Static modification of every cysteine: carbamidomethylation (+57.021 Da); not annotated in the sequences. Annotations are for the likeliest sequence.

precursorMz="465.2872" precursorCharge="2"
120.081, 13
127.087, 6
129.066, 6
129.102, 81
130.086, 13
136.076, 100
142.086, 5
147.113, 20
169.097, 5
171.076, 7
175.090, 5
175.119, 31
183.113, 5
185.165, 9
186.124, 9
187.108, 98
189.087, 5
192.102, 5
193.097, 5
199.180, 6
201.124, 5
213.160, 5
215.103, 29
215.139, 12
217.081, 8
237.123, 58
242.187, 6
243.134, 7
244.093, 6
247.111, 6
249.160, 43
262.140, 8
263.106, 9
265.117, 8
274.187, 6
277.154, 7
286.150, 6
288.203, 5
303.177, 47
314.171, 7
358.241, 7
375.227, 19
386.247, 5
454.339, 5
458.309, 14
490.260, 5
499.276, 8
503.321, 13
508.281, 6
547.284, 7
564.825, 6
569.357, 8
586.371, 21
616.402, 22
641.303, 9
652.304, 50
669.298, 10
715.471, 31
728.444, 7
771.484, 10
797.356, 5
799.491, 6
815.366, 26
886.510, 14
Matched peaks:
147.113	y1+
262.140	y2+
375.227	y3+
503.321	y4+
616.402	y5+
715.471	y6+
358.241	y6++
215.103	b2+
314.171	b3+
129.102	y1-H2O+
130.086	y1-NH3+
187.108	a2+
454.339	int. VLKL
Putative peptide: DVVLKLDK
How sure: high
Mods: none
Elemental formula: C42H76N10O13
Calculated mass: 928.5593 Da
Matched intensity: 34%
Cleavages seen: 6 of 7
Precursor neutral mass: 928.560 Da

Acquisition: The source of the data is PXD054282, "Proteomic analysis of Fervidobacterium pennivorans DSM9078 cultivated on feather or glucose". Organism(s): Fervidobacterium pennivorans DSM 9078. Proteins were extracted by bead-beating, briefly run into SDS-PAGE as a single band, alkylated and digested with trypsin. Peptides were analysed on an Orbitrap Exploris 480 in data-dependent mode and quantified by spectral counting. The sample: strain: DSM 9078; genome: CP003260. Peptides were produced with trypsin as the protease. The spectra were recorded on Orbitrap Exploris 480.